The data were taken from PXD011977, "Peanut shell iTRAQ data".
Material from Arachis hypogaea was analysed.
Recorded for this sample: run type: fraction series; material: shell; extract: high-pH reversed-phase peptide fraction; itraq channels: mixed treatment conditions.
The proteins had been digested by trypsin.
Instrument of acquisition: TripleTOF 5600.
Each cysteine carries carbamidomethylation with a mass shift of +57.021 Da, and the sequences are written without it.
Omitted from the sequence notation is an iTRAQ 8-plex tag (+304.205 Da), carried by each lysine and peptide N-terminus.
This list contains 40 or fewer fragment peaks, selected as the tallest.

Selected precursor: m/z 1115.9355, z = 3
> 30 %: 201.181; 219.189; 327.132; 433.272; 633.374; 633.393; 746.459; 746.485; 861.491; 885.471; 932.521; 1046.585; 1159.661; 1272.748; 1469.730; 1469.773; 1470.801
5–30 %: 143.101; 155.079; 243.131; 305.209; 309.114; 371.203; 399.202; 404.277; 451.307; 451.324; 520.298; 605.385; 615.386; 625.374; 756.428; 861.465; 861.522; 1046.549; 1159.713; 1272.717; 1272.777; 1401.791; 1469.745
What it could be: {"QSLIN[Deamidated]AGGIIEQSFLPGPFSVEMSSK": "99%"}
Modifications: deamidation on N5
Calculated mass: 3344.7788 Da
Precursor error: +1.8 ppm
Bond coverage: 15 of 25
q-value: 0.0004
From protein: Lipoxygenase (Ahy_A09g045487, A0A445BMH5)
Position in protein: 573-598
Organism: Arachis hypogaea
Observed mass: 3344.785 Da
Residues whose order the peaks leave open: Q12-L15, P16-V21
Peak identities: int PGPF = 399.202, b1 = 433.272, y1 = 451.324, b2 = 520.298, a3 = 605.385, b3-H2O = 615.386, y3 = 625.374, b3 = 633.393, b4 = 746.459, y4 = 756.428, b5 = 861.491, y5 = 885.471, b6 = 932.521, b8 = 1046.585, b9 = 1159.661, b10 = 1272.748, b11 = 1401.791, y11 = 1469.773